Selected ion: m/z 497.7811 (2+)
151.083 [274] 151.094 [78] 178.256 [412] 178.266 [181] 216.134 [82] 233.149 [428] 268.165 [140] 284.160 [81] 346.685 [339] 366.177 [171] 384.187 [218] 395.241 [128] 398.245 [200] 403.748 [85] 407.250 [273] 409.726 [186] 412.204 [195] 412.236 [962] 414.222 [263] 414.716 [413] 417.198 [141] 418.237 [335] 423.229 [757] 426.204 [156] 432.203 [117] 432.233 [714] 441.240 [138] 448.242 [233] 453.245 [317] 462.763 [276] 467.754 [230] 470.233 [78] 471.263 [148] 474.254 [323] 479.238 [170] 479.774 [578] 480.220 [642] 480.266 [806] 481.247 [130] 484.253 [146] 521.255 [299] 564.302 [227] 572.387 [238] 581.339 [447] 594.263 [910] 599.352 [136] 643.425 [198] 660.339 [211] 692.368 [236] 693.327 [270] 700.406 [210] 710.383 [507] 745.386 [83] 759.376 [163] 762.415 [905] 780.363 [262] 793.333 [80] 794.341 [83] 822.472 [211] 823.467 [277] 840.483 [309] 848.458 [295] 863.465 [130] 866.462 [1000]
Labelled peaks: b2 216.134; y2 233.149; b8-H2O^2 423.229; b8^2 432.233; y5 564.302; b6-H2O 581.339; b6 599.352; b7-NH3 745.386; b7 762.415; y8-H2O 848.458; b8 863.465; y8 866.462
Likeliest peptide: KSKSPAYTL (confidence 99%)
PTMs: none
Theoretical neutral mass: 993.5495 Da
Precursor mass error: -1.9 ppm
Cleavages seen: 6 of 8
Observed mass: 993.548 Da
Order not shown by the fragments: K3-S4, P5-A6

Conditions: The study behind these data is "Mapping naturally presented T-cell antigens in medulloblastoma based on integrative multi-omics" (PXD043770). The sample was sourced from Homo sapiens. The peptides under study were measured in the absence of a protease digestion step. How were the spectra acquired? On Orbitrap Fusion Lumos, using CID.